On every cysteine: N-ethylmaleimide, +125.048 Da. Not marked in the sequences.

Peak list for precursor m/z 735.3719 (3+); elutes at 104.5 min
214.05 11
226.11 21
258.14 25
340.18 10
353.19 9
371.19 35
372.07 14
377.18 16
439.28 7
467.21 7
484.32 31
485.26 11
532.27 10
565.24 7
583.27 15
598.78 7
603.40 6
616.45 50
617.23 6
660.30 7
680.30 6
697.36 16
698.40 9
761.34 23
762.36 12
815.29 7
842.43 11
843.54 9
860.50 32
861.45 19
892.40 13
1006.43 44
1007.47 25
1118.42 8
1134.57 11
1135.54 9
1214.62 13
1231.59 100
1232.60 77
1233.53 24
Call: [Acetyl]-TNLIVNYLPQNMTQDELR [probable]
Modifications: acetylation on the N-terminus; Elemental formula: C95H154N26O32S; Monoisotopic mass: 2203.0943 Da; Mass error: -0.2 ppm; Cleavages seen: 13 of 17; Source protein: ELAV-like protein 1 (ELAVL1, Q15717); Position in protein: 20-37; Neutral mass: 2203.094 Da; Order taken from the database: T1-N2, D15-R18
Identified fragments:
mz,ion
258.14,b2
353.19,b3-H2O
371.19,b3
467.21,b4-NH3
484.32,b4
485.26,b4 isotope
532.27,y4
565.24,b5-H2O
583.27,b5
616.45,y10²⁺
660.30,y5
680.30,b6-NH3
697.36,b6
698.40,b6 isotope
761.34,y6
762.36,y6 isotope
842.43,b7-H2O
860.50,b7
861.45,b7 isotope
892.40,y7
1006.43,y8
1007.47,y8 isotope
1134.57,y9
1135.54,y9 isotope
1231.59,y10
1232.60,y10 isotope

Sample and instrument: Species listed for the study: Homo sapiens and Mus musculus. Recorded for this sample: extract: in-gel tryptic digest. Digested with trypsin. Instrument: Orbitrap Fusion Lumos (fragmentation by HCD). MS2 resolution: low (0.5 m/z tolerance).